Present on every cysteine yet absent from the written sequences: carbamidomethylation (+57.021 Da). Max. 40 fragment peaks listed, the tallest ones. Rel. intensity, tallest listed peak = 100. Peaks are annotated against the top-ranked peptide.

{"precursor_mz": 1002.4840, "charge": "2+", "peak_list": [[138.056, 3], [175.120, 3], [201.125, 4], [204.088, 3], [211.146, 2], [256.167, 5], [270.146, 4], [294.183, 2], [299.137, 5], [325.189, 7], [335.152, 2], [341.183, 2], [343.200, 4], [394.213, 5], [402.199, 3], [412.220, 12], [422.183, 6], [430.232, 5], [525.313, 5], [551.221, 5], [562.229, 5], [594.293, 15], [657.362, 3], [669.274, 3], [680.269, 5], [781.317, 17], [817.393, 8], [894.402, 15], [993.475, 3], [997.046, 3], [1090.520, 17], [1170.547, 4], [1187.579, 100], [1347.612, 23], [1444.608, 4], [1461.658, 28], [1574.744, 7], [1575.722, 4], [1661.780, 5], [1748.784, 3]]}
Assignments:
* 175.120 = y1+
* 335.152 = y2+
* 422.183 = y3+
* 551.221 = y4+
* 680.269 = y5+
* 781.317 = y6+
* 894.402 = y7+
* 993.475 = y8+
* 1090.520 = y9+
* 1187.579 = y10+
* 594.293 = y10++
* 1347.612 = y11+
* 1461.658 = y12+
* 1574.744 = y13+
* 1661.780 = y14+
* 1748.784 = y15+
* 256.167 = b3+
* 343.200 = b4+
* 430.232 = b5+
* 657.362 = b7+
* 817.393 = b8+
* 1170.547 = y10-NH3+
* 1444.608 = y12-NH3+
* 325.189 = b4-H2O+
* 412.220 = b5-H2O+
* 525.313 = b6-H2O+
* 201.125 = IS internal
* 294.183 = PPV internal
* 402.199 = SSLN internal
Proposed sequence: AAISSLNCPPVITEESCR
Match probability: 99%
Modified residues: only the fixed ones; Elemental formula: C82H138N24O30S2; Calculated mass: 2002.9452 Da; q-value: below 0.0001; From protein: Phosphoglycerate mutase-like protein 1 (At5g64460, Q9FGF0); Organism: Arabidopsis thaliana; Precursor neutral mass: 2002.953 Da

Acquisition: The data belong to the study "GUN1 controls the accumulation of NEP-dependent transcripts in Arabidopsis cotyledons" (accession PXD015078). Sample from Arabidopsis thaliana. Recorded for this sample: strain: Col-0; genotype: wild type; material: seedlings (cotyledons); treatment: lincomycin; time: 6 days after sowing; extract: soluble protein fraction. Proteolytic enzyme: trypsin. Instrument = Q Exactive.